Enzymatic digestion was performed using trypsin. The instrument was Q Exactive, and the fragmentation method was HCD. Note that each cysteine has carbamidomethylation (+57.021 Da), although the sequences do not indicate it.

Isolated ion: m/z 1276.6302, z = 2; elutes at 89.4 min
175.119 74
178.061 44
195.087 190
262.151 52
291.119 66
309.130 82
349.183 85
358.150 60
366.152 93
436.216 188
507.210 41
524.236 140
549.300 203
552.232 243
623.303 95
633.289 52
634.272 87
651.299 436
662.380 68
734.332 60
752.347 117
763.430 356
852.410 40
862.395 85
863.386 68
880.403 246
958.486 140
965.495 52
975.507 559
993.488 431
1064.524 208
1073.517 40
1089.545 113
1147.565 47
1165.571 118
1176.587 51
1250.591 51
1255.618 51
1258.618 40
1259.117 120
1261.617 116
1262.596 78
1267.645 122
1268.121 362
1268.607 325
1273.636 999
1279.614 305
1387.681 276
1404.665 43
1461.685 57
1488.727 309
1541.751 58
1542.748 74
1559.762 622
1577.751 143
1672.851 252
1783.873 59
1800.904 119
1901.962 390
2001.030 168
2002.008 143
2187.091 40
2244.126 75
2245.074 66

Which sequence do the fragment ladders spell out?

With a charge of 2+, the precursor at m/z 1276.6302 amounts to 2551.246 Da as a neutral molecule.

y ions in order from the C-terminus, measured from water plus a proton (19.018):
y1 175.119: +156.101 = R
y2 262.151: +87.032 = S
y3 349.183: +87.032 = S
y4 436.216: +87.033 = S
y5 549.300: +113.084 = L/I
y6 662.380: +113.080 = L/I
y7 763.430: +101.050 = T
y9 975.507: +212.077 = a gap that may be D + P (this step gives no order)
y10 1089.545: +114.038 = N
y11 1176.587: +87.042 = S
y12 1273.636: +97.049 = P
y13 1387.681: +114.045 = N
y14 1488.727: +101.046 = T
y15 1559.762: +71.035 = A
y16 1672.851: +113.089 = L/I
y17 1800.904: +128.053 = Q
y18 1901.962: +101.058 = T
y19 2001.030: +99.068 = V
y20 2187.091: +186.061 = W
y21 2244.126: +57.035 = G
Beyond the last y ion, up to the whole peptide (MH+): 308.13 = a stretch that the mass alone does not identify

Stepping through the b ions from the N-terminus, beginning from a proton (1.007):
b2 195.087: +194.080 = a gap that may be G + H (this step gives no order)
b3 309.130: +114.043 = N
b4 366.152: +57.022 = G
b5 552.232: +186.080 = W
b6 651.299: +99.067 = V
b7 752.347: +101.048 = T
b8 880.403: +128.056 = Q
b9 993.488: +113.085 = L/I
b10 1064.524: +71.036 = A
b11 1165.571: +101.047 = T
b12 1279.614: +114.043 = N
b 1577.751: +298.137 = a stretch that the mass alone does not identify

That gives [gap 194.080]NGWVTQLATNPSN[gap 212.077]TLLSSSR; these steps do not settle the rest. Leu and Ile weigh the same, so both are written L.

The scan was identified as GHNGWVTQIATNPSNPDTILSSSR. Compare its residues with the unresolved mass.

GH weighs 194.080, for the gap of 194.080.
PD weighs 212.080, for the gap of 212.077.
The peptide's calculated mass is 2551.242 Da.

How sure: almost certain
Interpreted peaks: y12+ = 1273.636; y15+ = 1559.762; y9+ = 975.507; b6+ = 651.299; b9+ = 993.488; y18+ = 1901.962; p-NH3++ = 1268.121; y7+ = 763.430; y14+ = 1488.727; b12+ = 1279.614; y13+ = 1387.681; y16+ = 1672.851; b8+ = 880.403; b5+ = 552.232; b10+ = 1064.524; y5+ = 549.300; b2+ = 195.087; y4+ = 436.216; y19+ = 2001.030; b15+ = 1577.751; y9-NH3+ = 958.486; a5+ = 524.236; y17+ = 1800.904; b11+ = 1165.571; b7+ = 752.347; b12-H2O+ = 1261.617; y10+ = 1089.545; a6+ = 623.303; b4+ = 366.152; b6-NH3+ = 634.272; b8-H2O+ = 862.395; y3+ = 349.183; b3+ = 309.130; b12-NH3+ = 1262.596; y21+ = 2244.126; y15-NH3+ = 1542.748; y1+ = 175.119; y6+ = 662.380; b8-NH3+ = 863.386; b3-H2O+ = 291.119; b7-H2O+ = 734.332; internal-NGW = 358.150; y17-NH3+ = 1783.873; y15-H2O+ = 1541.751; a9+ = 965.495; y2+ = 262.151; b6-H2O+ = 633.289; y11+ = 1176.587; y12-H2O+ = 1255.618; b11-H2O+ = 1147.565; y20+ = 2187.091; a8+ = 852.410